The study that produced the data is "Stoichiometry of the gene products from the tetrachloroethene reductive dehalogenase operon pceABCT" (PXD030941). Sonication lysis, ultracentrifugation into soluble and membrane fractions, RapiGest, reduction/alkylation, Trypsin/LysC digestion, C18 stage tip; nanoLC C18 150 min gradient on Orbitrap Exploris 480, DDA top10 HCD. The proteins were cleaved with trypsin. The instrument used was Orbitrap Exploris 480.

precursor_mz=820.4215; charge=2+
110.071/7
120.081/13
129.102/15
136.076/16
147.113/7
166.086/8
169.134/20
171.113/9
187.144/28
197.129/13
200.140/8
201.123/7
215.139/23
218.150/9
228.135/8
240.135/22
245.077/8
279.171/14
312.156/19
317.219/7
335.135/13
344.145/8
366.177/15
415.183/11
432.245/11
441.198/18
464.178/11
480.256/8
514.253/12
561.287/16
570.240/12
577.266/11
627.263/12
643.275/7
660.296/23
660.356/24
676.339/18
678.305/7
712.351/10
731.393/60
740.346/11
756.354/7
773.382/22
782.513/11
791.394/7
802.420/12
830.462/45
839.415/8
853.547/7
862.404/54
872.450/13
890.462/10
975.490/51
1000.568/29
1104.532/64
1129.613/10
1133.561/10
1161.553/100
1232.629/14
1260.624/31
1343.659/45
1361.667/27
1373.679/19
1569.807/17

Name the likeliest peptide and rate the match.
1. DIHPNVGELEGVTLF | high, 99%

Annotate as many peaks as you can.
* 166.086 = y1
* 279.171 = y2
* 366.177 = b3
* 676.339 = b6
* 862.404 = b8
* 975.490 = b9
* 1104.532 = b10
* 1161.553 = b11
* 1260.624 = b12
* 1361.667 = b13
* 1343.659 = b13-H2O
* 201.123 = a2
* 1133.561 = a11
* 1232.629 = a12
* 110.071 = imm. H
* 120.081 = imm. F

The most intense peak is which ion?
At m/z 1161.553 the ion is b11, which denotes the first 11 residues (DIHPNVGELEG), charge 1+.

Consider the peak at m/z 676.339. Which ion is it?
Peak m/z 676.339 -> b6: the first 6 residues (DIHPNV), charge 1+.